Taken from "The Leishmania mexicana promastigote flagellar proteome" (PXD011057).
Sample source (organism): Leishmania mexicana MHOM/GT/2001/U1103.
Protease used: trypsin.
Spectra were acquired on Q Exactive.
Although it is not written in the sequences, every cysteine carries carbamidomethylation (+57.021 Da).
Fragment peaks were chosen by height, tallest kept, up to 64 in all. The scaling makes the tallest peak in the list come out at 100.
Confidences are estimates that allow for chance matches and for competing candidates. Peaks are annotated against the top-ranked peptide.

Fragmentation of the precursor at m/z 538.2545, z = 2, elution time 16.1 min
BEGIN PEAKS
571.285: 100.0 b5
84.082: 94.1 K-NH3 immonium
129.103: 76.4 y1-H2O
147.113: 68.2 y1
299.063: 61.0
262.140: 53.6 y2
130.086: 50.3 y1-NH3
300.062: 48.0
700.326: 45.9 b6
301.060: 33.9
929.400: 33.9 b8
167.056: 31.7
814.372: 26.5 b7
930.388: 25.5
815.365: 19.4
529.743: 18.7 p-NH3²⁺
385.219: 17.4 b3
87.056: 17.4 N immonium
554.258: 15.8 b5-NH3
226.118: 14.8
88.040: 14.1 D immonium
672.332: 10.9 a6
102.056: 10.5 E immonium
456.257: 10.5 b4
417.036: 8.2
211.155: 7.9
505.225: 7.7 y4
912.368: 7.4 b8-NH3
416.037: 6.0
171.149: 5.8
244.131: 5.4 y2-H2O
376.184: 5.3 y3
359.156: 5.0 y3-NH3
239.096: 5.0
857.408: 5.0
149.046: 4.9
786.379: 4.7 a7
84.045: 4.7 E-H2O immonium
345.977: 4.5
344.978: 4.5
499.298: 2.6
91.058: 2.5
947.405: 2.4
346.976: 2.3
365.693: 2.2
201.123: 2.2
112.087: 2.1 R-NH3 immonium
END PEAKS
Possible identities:
#1 RVEADENDK (prob. 99%)
PTMs: none
Elemental formula: C42H70N14O19
Calculated mass: 1074.4942 Da
Explained intensity: 70%
Backbone bonds with an ion: 6 of 8
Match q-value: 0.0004
Species: Leishmania mexicana
Measured neutral mass: 1074.494 Da